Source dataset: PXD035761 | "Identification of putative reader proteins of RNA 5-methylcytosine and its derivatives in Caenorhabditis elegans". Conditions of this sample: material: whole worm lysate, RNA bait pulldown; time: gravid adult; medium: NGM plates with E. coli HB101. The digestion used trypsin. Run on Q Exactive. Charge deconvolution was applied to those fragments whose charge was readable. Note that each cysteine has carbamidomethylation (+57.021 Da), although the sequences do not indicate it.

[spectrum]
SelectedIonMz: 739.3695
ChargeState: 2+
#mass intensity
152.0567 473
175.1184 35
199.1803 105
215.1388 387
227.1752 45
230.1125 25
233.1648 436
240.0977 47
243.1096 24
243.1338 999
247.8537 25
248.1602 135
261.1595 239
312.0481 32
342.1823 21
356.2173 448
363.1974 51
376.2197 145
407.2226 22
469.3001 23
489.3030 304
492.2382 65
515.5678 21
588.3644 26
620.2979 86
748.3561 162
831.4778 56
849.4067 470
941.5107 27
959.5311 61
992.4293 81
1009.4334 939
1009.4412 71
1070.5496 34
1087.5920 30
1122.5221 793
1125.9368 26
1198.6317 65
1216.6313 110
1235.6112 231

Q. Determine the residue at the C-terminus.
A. That is arginine (R).

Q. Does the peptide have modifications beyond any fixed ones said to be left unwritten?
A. Modifications to report: none.

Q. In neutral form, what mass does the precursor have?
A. The expression (m/z − 1.00728) × 2 evaluates to 1476.724 Da.

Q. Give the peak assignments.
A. 175.1184 is y1 +R | 363.1974 is y3 +ST | 492.2382 is y4 +E | 620.2979 is y5 +Q | 748.3561 is y6 +Q | 849.4067 is y7 +T | 1009.4334 is y8 +C | 1122.5221 is y9 +L | 1235.6112 is y10 +I | 243.1338 is b2 +LE | 356.2173 is b3 +I | 469.3001 is b4 +L | 215.1388 is a2 | 199.1803 is int(IL-CO) | 227.1752 is int(IL) | 230.1125 is int(TQ)

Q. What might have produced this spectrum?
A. LEILCTQQESTR
Confidence in the match: 99%
Other possibilities: none

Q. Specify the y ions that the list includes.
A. y1, y3, y4, y5, y6, y7, y8, y9 and y10.